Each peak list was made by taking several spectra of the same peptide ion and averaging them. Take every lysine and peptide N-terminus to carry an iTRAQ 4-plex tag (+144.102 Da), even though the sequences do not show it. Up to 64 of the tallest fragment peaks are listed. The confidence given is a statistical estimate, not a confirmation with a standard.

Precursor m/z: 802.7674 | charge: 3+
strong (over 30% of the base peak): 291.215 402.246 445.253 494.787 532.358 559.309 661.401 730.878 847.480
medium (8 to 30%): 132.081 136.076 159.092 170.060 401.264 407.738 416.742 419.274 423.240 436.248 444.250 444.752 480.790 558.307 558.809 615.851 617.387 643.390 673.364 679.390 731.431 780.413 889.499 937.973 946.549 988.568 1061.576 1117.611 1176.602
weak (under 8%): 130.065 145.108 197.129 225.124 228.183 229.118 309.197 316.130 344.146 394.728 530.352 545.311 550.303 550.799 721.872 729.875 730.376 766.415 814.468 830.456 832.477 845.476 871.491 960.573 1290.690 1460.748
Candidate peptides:
1. KAENTGVELDDVWELQK (prob. 0.99)
Modified residues: only the fixed ones
Calculated monoisotopic mass: 2405.2804 Da
Explained intensity: 84%
Residues whose order the peaks leave open: K1-E3
Matched peaks:
ion	m/z
intact tag	145.108
W immonium	159.092
int(VE)	229.118
y1	291.215
b3^2	309.197
int(WE)	316.130
int(LDD)	344.146
y2-H2O	401.264
y2-NH3	402.246
b5-H2O^2	407.738
b5^2	416.742
y2	419.274
b6-H2O^2	436.248
b6^2	445.253
b7^2	494.787
y3	532.358
b8-H2O^2	550.303
b8-NH3^2	550.799
b8^2	559.309
b9^2	615.851
b3	617.387
y4-H2O	643.390
y4	661.401
b10^2	673.364
b11-H2O^2	721.872
b11^2	730.878
b4	731.431
b12^2	780.413
b5-H2O	814.468
y5-NH3	830.456
b5	832.477
y5	847.480
b6-H2O	871.491
b6	889.499
b14^2	937.973
y6	946.549
a7	960.573
b7	988.568
y7	1061.576
b8	1117.611
y8	1176.602
b11	1460.748

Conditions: Biological source: Plasmodium falciparum. The data were collected using HCD fragmentation.